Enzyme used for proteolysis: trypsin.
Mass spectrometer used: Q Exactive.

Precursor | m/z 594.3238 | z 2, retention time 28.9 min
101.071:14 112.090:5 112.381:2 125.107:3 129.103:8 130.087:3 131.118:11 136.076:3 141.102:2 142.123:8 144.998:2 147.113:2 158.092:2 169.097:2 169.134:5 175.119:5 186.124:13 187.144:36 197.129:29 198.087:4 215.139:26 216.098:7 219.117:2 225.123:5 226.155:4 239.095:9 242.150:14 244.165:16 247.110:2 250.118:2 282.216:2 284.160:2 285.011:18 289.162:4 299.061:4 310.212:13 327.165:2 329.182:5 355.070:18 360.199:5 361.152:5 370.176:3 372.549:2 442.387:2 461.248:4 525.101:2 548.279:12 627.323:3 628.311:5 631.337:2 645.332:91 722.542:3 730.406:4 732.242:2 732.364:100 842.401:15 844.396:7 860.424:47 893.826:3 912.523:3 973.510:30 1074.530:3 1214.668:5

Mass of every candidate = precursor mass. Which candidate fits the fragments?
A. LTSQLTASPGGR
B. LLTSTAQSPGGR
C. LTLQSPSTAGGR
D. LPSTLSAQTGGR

C fits best.

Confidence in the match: confident
Assignments:
imm Q	101.071
y1-NH3	158.092
y1	175.119
a2	187.144
b2-H2O	197.129
int QS-H2O	198.087
b2	215.139
int QS	216.098
int LQ	242.150
y3	289.162
b3-H2O	310.212
int LQS	329.182
y4	360.199
y5	461.248
y6	548.279
y7-H2O	627.323
y7-NH3	628.311
y7	645.332
y8	732.364
y9	860.424
y10	973.510